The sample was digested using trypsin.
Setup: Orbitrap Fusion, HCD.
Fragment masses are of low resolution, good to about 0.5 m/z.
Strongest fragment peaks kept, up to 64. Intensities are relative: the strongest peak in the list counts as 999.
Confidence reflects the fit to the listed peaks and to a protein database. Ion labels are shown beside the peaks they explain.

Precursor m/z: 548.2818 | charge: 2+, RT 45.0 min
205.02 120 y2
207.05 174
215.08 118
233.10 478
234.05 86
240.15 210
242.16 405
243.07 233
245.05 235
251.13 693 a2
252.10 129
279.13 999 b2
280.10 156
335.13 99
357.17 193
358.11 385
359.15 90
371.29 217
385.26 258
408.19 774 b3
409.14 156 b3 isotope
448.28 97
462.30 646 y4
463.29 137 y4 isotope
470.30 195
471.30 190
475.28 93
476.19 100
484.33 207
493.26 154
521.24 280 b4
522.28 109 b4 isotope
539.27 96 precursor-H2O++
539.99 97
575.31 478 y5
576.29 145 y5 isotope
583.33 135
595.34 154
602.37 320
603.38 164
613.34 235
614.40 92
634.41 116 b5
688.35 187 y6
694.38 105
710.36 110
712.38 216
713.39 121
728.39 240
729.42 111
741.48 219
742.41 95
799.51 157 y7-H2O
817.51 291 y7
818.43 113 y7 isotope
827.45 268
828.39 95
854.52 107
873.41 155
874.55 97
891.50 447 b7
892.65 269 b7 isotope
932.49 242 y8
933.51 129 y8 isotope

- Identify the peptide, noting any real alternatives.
  YDEIIKEVS
Match confidence: high
Next best: -